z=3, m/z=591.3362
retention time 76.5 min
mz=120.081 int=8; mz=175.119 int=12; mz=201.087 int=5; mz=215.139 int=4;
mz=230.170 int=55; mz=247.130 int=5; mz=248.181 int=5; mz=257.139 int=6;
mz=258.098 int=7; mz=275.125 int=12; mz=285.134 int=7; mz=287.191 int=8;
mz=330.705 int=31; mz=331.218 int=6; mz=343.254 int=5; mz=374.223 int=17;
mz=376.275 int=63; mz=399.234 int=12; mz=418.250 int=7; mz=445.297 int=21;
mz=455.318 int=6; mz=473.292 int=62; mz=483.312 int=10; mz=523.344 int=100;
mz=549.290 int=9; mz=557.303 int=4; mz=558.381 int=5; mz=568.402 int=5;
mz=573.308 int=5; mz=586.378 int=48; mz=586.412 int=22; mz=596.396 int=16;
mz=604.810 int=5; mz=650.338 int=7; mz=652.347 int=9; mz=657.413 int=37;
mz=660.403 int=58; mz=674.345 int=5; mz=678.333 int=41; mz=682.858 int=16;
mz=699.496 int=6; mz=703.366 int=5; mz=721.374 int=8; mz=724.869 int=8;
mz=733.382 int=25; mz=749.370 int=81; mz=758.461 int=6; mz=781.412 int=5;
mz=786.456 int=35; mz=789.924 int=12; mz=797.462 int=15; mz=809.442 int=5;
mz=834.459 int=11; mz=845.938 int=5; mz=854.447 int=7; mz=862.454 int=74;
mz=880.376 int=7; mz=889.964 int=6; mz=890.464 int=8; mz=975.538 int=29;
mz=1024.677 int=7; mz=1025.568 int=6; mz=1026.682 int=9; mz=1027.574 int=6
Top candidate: (tmt)-TSMEALIHHFK(tmt) (0.99)
Calculated monoisotopic mass: 1770.9857 Da; Error: +0.6 ppm; Share of listed intensity explained: 57%; Backbone bonds with an ion: 10 of 10; Protein: Complex I-49kD (ND-49, Q9V4E0); Species: Drosophila melanogaster; Order not shown by the fragments: none
Peak assignments:
| m/z | ion |
|---|---|
| 120.081 | immonium F |
| 201.087 | int. EA |
| 230.170 | tag ion |
| 247.130 | int. HH-CO |
| 257.139 | int. HF-CO |
| 275.125 | int. HH |
| 285.134 | int. HF |
| 330.705 | y3²⁺ |
| 331.218 | b1 |
| 376.275 | y1 |
| 399.234 | y4²⁺ |
| 418.250 | b2 |
| 523.344 | y2 |
| 549.290 | b3 |
| 650.338 | a4 |
| 660.403 | y3 |
| 678.333 | b4 |
| 721.374 | a5 |
| 749.370 | b5 |
| 797.462 | y4 |
| 834.459 | a6 |
| 862.454 | b6 |
| 975.538 | b7 |

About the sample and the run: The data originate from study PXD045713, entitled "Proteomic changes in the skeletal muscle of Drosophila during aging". Sample organism: Drosophila melanogaster. The sample: run type: fraction series; strain: w1118; material: thorax (skeletal muscle), male; mixed conditions: age 1 week and 8 weeks; fraction: 8. The proteins underwent trypsin digestion. Instrument: Orbitrap Fusion (fragmentation by HCD).